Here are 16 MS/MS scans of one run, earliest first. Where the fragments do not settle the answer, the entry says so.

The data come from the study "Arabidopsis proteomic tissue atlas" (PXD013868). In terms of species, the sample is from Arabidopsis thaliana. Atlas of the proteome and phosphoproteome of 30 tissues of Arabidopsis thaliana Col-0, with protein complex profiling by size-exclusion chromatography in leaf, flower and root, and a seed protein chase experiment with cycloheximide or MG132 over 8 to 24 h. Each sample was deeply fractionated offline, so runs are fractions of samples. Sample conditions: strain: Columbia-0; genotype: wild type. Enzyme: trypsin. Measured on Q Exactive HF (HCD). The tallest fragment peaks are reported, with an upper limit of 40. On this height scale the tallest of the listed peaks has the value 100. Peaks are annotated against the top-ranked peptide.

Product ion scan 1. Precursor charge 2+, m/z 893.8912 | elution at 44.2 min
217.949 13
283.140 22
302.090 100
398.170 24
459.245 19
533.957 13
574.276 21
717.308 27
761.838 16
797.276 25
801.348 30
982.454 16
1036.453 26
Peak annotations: 459.245 -> y(3) | 574.276 -> y(4) | 1036.453 -> y(8) | 717.308 -> y(12)^2 | 801.348 -> y(14)^2 | 283.140 -> b(3) | 398.170 -> PNAD internal
Assignment: NAPAPNADPYSDN(+0.98)HFR
Probability correct: 90%
Other possibilities: none in contention
Modified residues: deamidation on N13 | Share of listed intensity explained: 48%

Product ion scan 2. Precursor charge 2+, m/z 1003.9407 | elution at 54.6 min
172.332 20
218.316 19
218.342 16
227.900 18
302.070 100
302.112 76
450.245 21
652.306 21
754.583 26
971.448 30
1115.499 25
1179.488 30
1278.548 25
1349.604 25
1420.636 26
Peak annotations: 450.245 -> y(4) | 652.306 -> y(6) | 1179.488 -> y(10) | 1278.548 -> y(11) | 1349.604 -> y(12) | 1420.636 -> y(13) | 971.448 -> parent-CH4SO^2
Assignment: TGTYYAAVM(+15.99)ENHSDFAGR with an M+1 precursor
Probability correct: 90%
Other possibilities: none in contention
Modified residues: oxidation on M9 | Share of listed intensity explained: 37%

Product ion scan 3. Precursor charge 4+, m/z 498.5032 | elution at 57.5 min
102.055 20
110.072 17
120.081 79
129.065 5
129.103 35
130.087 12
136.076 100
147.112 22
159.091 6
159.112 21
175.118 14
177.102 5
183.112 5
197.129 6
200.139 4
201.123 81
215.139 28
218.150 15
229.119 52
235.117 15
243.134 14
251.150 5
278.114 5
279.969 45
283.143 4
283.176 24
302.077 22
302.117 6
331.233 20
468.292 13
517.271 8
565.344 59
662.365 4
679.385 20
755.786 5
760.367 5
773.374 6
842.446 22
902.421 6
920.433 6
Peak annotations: 147.112 -> y(1) | 218.150 -> y(2) | 331.233 -> y(3) | 468.292 -> y(4) | 565.344 -> y(5) | 283.176 -> y(5)^2 | 679.385 -> y(6) | 842.446 -> y(7) | 229.119 -> b(2) | 129.103 -> y(1)-H2O | 130.087 -> y(1)-NH3 | 200.139 -> y(2)-H2O | 662.365 -> y(6)-NH3 | 201.123 -> a(2) | 215.139 -> EL-CO internal | 235.117 -> PH internal | 243.134 -> EL internal | 251.150 -> HI internal | 278.114 -> YN internal | 102.055 -> E immonium | 110.072 -> H immonium | 120.081 -> F immonium | 136.076 -> Y immonium
Assignment: VELEEKGESFYNPHIAK with an M+1 precursor
Probability correct: 99%
Other possibilities: none in contention
Modified residues: none | Share of listed intensity explained: 79%

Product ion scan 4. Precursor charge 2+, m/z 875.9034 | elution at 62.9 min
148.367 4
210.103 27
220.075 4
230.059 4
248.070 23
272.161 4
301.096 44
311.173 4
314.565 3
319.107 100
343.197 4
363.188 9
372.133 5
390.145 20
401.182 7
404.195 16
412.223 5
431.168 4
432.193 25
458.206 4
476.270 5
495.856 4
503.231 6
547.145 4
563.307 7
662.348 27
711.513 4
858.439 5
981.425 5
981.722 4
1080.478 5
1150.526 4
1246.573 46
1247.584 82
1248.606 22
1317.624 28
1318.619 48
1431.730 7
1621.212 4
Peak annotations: 476.270 -> y(4) | 563.307 -> y(5) | 1246.573 -> y(11) | 1317.624 -> y(12) | 248.070 -> b(2) | 319.107 -> b(3) | 432.193 -> b(4) | 503.231 -> b(5) | 230.059 -> b(2)-H2O | 301.096 -> b(3)-H2O | 220.075 -> a(2) | 404.195 -> a(4) | 272.161 -> SAI internal | 343.197 -> SAIA internal | 1247.584 -> y(11) 13C | 1318.619 -> y(12) 13C
Assignment: C(+57.02)SAIAPDDDQISSLEK with an M+2 precursor
Probability correct: 85%
Other possibilities: none in contention
Modified residues: carbamidomethylation on C1 | Share of listed intensity explained: 71%

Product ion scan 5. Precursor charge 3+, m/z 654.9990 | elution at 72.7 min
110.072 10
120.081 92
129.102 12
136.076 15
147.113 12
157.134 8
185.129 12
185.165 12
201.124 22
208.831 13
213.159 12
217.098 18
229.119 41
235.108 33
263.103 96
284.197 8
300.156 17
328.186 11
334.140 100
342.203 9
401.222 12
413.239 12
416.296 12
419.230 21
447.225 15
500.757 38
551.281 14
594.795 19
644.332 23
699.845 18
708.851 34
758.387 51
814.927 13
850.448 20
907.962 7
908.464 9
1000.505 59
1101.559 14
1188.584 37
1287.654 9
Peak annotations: 147.113 -> y(1) | 416.296 -> y(3) | 1000.505 -> y(8) | 500.757 -> y(8)^2 | 1101.559 -> y(9) | 551.281 -> y(9)^2 | 1188.584 -> y(10) | 594.795 -> y(10)^2 | 1287.654 -> y(11) | 644.332 -> y(11)^2 | 708.851 -> y(12)^2 | 758.387 -> y(13)^2 | 814.927 -> y(14)^2 | 850.448 -> y(15)^2 | 907.962 -> y(16)^2 | 263.103 -> b(2) | 334.140 -> b(3) | 447.225 -> b(4) | 129.102 -> y(1)-H2O | 699.845 -> y(12)-H2O^2 | 235.108 -> a(2) | 419.230 -> a(4) | 157.134 -> AL-CO internal | 185.129 -> AL internal | 185.165 -> LV-CO internal | 201.124 -> VE-CO internal | 213.159 -> LV internal | 229.119 -> VE internal | 284.197 -> ALV internal | 300.156 -> DAL internal | 328.186 -> VEV internal | 342.203 -> LVE internal | 413.239 -> ALVE internal | 120.081 -> F immonium | 908.464 -> y(16)^2 13C
Assignment: FDALVEVSTPNEEDRLK with an M+1 precursor
Probability correct: 99%
Other possibilities: none in contention
Modified residues: none | Share of listed intensity explained: 93%

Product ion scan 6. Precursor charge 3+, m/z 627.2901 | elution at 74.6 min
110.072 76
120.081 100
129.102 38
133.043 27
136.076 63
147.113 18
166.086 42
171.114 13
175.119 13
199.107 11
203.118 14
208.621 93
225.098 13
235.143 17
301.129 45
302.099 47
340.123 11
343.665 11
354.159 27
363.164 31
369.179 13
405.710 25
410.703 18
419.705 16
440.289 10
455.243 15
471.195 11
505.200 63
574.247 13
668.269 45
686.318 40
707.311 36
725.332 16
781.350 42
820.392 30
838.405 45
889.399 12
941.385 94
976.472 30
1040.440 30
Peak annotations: 166.086 -> y(1) | 505.200 -> y(4) | 668.269 -> y(5) | 781.350 -> y(6) | 941.385 -> y(7) | 471.195 -> y(7)^2 | 1040.440 -> y(8) | 199.107 -> b(2) | 363.164 -> b(7)^2 | 838.405 -> b(8) | 419.705 -> b(8)^2 | 707.311 -> b(7)-H2O | 354.159 -> b(7)-H2O^2 | 820.392 -> b(8)-H2O | 410.703 -> b(8)-H2O^2 | 171.114 -> a(2) | 225.098 -> HS internal | 301.129 -> YH internal | 340.123 -> HSD internal | 574.247 -> C(+57.02)LYH internal | 110.072 -> H immonium | 120.081 -> F immonium | 133.043 -> C(cam) immonium | 136.076 -> Y immonium
Assignment: TPNTHSSLVC(+57.02)LYHSDF with an M+2 precursor
Probability correct: 99%
Other possibilities: none in contention
Modified residues: carbamidomethylation on C10 | Share of listed intensity explained: 69%

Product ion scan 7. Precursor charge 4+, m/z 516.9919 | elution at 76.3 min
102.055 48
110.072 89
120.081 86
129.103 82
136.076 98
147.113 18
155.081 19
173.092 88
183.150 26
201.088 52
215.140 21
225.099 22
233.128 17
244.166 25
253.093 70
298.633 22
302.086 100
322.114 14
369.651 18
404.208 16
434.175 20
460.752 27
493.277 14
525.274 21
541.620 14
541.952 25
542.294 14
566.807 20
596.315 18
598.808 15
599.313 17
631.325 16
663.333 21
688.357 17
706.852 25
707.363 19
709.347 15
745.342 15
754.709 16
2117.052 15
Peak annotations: 404.208 -> y(6)^2 | 460.752 -> y(7)^2 | 525.274 -> y(8)^2 | 598.808 -> y(9)^2 | 663.333 -> y(10)^2 | 253.093 -> b(2) | 369.651 -> b(6)^2 | 434.175 -> b(7)^2 | 493.277 -> y(8)-CH4SO^2 | 566.807 -> y(9)-CH4SO^2 | 322.114 -> b(3)-H2O | 225.099 -> a(2) | 102.055 -> E immonium | 110.072 -> H immonium | 120.081 -> F immonium | 599.313 -> y(9)^2 13C
Assignment: DHSFHNEFEISEM(+15.99)LRR with an M+2 precursor
Probability correct: 90%
Other possibilities: none in contention
Modified residues: oxidation on M13 | Share of listed intensity explained: 40%

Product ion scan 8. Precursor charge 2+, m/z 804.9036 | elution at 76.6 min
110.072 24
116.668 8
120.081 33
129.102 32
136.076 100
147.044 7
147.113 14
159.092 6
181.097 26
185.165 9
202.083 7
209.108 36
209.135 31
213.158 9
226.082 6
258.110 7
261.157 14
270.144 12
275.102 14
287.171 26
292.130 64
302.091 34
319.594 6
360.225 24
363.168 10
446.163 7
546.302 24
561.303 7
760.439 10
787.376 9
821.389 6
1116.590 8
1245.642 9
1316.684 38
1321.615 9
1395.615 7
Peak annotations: 147.113 -> y(1) | 261.157 -> y(2) | 360.225 -> y(3) | 546.302 -> y(4) | 760.439 -> y(6) | 1116.590 -> y(9) | 1245.642 -> y(10) | 1316.684 -> y(11) | 292.130 -> b(2) | 363.168 -> b(3) | 129.102 -> y(1)-H2O | 275.102 -> b(2)-NH3 | 258.110 -> EQ internal | 136.076 -> Y immonium | 159.092 -> W immonium
Assignment: YQAEEQVTLWVNK with an M+1 precursor
Probability correct: 99%
Other possibilities: none in contention
Modified residues: none | Share of listed intensity explained: 54%

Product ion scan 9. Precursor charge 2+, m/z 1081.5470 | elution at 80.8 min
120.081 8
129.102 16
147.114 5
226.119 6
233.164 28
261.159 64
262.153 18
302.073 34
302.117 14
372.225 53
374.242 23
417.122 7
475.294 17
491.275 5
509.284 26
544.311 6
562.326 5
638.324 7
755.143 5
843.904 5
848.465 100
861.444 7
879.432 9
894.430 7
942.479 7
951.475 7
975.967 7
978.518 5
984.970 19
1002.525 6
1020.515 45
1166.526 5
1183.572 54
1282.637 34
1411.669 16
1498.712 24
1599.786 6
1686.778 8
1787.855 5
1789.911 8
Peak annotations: 147.114 -> y(1) | 372.225 -> y(3) | 509.284 -> y(4) | 638.324 -> y(5) | 848.465 -> y(7) | 1020.515 -> y(9) | 1183.572 -> y(10) | 1282.637 -> y(11) | 1411.669 -> y(12) | 1498.712 -> y(13) | 1599.786 -> y(14) | 1686.778 -> y(15) | 843.904 -> y(15)^2 | 1787.855 -> y(16) | 894.430 -> y(16)^2 | 261.159 -> b(2) | 374.242 -> b(3) | 475.294 -> b(4) | 562.326 -> b(5) | 879.432 -> b(8) | 978.518 -> b(9) | 129.102 -> y(1)-H2O | 491.275 -> y(4)-H2O | 1166.526 -> y(10)-NH3 | 544.311 -> b(5)-H2O | 861.444 -> b(8)-H2O | 233.164 -> a(2) | 226.119 -> PQ internal | 120.081 -> F immonium
Assignment: FLLTSTSEVYGDPLEHPQK with an M+1 precursor
Probability correct: 99%
Other possibilities: none in contention
Modified residues: none | Share of listed intensity explained: 82%

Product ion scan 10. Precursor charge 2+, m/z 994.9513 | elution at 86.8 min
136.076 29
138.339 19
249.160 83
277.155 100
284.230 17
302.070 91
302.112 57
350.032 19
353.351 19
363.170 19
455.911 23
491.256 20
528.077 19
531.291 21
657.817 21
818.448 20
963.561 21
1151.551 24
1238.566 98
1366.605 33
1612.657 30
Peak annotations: 531.291 -> y(4) | 818.448 -> y(7) | 1151.551 -> y(10) | 1238.566 -> y(11) | 277.155 -> b(2) | 491.256 -> b(4) | 249.160 -> a(2) | 136.076 -> Y immonium
Assignment: YIVDMQ(+0.98)SMDSTVSEINR
Probability correct: 60%
Other possibilities: YIVDMQSMDSTVSEINR with an M+1 precursor (confidence 30%)
Either deamidation, or the instrument picked a heavier isotope.

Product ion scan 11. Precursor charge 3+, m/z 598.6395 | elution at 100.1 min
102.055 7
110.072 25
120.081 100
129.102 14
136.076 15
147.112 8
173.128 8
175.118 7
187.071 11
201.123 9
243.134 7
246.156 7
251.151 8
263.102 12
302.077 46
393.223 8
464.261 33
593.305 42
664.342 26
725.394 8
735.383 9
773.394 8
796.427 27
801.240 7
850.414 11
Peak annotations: 175.118 -> y(1) | 246.156 -> y(2) | 393.223 -> y(3) | 464.261 -> y(4) | 593.305 -> y(5) | 664.342 -> y(6) | 735.383 -> y(7) | 850.414 -> y(8) | 725.394 -> b(6) | 796.427 -> b(7) | 187.071 -> DA internal | 251.151 -> HI internal | 263.102 -> FD internal | 102.055 -> E immonium | 110.072 -> H immonium | 120.081 -> F immonium | 136.076 -> Y immonium
Assignment: TPHIYLAFDAAEAFAR with an M+1 precursor
Probability correct: 99%
Other possibilities: none in contention
Modified residues: none | Share of listed intensity explained: 77%

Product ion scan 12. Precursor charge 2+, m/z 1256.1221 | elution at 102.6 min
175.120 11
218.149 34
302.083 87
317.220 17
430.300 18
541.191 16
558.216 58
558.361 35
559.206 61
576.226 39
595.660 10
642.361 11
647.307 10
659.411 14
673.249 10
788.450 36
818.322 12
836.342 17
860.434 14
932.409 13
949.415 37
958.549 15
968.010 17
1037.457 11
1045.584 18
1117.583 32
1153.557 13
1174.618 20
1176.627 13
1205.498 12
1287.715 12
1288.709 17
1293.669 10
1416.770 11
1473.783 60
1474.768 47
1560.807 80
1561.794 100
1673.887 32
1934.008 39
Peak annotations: 218.149 -> y(2) | 317.220 -> y(3) | 430.300 -> y(4) | 558.361 -> y(6) | 659.411 -> y(7) | 788.450 -> y(8) | 958.549 -> y(10) | 1045.584 -> y(11) | 1174.618 -> y(12) | 1287.715 -> y(13) | 1416.770 -> y(14) | 1473.783 -> y(15) | 1560.807 -> y(16) | 1673.887 -> y(17) | 1934.008 -> y(19) | 576.226 -> b(6) | 836.342 -> b(8) | 949.415 -> b(9) | 558.216 -> b(6)-H2O | 559.206 -> b(6)-NH3 | 818.322 -> b(8)-H2O | 932.409 -> b(9)-NH3 | 1205.498 -> b(12)-NH3 | 647.307 -> PYLSGE internal | 1288.709 -> y(13) 13C
Assignment: TGSSENPYLSGEIESAVETGALVAK with an M+2 precursor
Probability correct: 99%
Other possibilities: none in contention
Modified residues: none | Share of listed intensity explained: 64%

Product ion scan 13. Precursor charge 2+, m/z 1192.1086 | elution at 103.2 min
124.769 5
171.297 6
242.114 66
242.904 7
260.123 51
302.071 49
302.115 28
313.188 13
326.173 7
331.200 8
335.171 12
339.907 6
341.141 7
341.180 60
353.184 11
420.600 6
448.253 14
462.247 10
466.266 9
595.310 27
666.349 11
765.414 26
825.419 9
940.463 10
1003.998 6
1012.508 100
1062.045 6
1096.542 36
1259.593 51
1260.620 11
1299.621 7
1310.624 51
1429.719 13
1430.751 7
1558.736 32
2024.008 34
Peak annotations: 462.247 -> y(3) | 825.419 -> y(6) | 940.463 -> y(7) | 1096.542 -> y(9) | 1259.593 -> y(10) | 1429.719 -> y(12) | 1558.736 -> y(13) | 2024.008 -> y(18) | 1012.508 -> y(18)^2 | 1062.045 -> y(19)^2 | 260.123 -> b(3) | 1003.998 -> y(18)-NH3^2 | 242.114 -> b(3)-H2O | 341.180 -> b(4)-H2O | 353.184 -> PGPT internal | 466.266 -> PGPTI internal | 595.310 -> PGPTIE internal
Assignment: SATVPGPTIEAVYGVDTYVTWR with an M+1 precursor
Probability correct: 90%
Other possibilities: none in contention
Modified residues: none | Share of listed intensity explained: 65%

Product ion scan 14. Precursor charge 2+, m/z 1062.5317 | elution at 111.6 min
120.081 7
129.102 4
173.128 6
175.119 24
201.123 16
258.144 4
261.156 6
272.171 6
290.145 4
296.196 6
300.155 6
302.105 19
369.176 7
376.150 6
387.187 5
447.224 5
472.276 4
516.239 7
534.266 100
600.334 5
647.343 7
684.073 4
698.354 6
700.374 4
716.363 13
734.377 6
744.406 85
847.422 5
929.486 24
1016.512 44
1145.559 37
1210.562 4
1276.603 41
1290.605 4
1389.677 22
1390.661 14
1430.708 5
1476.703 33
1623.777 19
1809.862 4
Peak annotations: 175.119 -> y(1) | 290.145 -> y(2) | 534.266 -> y(4) | 744.406 -> y(6) | 929.486 -> y(8) | 1016.512 -> y(9) | 1145.559 -> y(10) | 1276.603 -> y(11) | 1389.677 -> y(12) | 1623.777 -> y(14) | 1809.862 -> y(16) | 201.123 -> b(2) | 647.343 -> b(6) | 734.377 -> b(7) | 1476.703 -> b(14) | 296.196 -> b(3)-H2O | 716.363 -> b(7)-H2O | 173.128 -> a(2) | 258.144 -> SLG internal | 300.155 -> LGE internal | 387.187 -> SLGE internal | 447.224 -> LGEF internal | 120.081 -> F immonium
Assignment: ISLGEFSLMESGQPLPFDR with an M+1 precursor
Probability correct: 99%
Other possibilities: none in contention
Modified residues: none | Share of listed intensity explained: 83%

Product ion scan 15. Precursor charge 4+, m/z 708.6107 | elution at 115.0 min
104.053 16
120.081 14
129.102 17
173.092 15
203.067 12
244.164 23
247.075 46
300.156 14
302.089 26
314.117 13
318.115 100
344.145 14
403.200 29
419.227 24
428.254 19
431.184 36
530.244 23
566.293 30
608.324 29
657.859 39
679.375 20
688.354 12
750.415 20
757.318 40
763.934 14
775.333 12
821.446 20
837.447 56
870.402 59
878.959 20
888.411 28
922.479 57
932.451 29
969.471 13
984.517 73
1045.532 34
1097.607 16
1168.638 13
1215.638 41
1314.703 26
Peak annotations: 244.164 -> y(2) | 932.451 -> y(8) | 1045.532 -> y(9) | 1215.638 -> y(11) | 608.324 -> y(11)^2 | 1314.703 -> y(12) | 657.859 -> y(12)^2 | 763.934 -> y(14)^2 | 821.446 -> y(15)^2 | 878.959 -> y(16)^2 | 922.479 -> y(17)^2 | 775.333 -> b(7) | 888.411 -> b(8) | 129.102 -> y(1)-H2O | 314.117 -> b(3)-H2O | 757.318 -> b(7)-H2O | 870.402 -> b(8)-H2O | 969.471 -> b(9)-H2O | 173.092 -> a(2) | 203.067 -> SD internal | 300.156 -> GEL internal | 344.145 -> DDL internal | 104.053 -> M immonium
Assignment: EAMEKGELVSDDLVVGIIDEAMNKPK with an M+1 precursor
Probability correct: 90%
Other possibilities: none in contention
Modified residues: none | Share of listed intensity explained: 51%

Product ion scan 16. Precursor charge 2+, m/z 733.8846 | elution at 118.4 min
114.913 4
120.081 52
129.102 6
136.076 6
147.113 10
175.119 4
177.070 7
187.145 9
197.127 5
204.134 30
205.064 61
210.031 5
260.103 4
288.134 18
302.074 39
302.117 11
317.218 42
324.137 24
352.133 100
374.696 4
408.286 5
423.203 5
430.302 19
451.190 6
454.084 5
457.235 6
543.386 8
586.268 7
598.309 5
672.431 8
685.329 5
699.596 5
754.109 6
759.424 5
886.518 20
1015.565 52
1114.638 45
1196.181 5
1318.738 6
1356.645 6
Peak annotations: 147.113 -> y(1) | 204.134 -> y(2) | 317.218 -> y(3) | 430.302 -> y(4) | 543.386 -> y(5) | 672.431 -> y(6) | 886.518 -> y(8) | 1015.565 -> y(9) | 1114.638 -> y(10) | 205.064 -> b(2) | 352.133 -> b(3) | 129.102 -> y(1)-H2O | 288.134 -> b(3)-CH4SO | 177.070 -> a(2) | 324.137 -> a(3) | 120.081 -> F immonium
Assignment: M(+15.99)GFVEDVELILGK with an M+1 precursor
Probability correct: 99%
Other possibilities: none in contention
Modified residues: oxidation on M1 | Share of listed intensity explained: 75%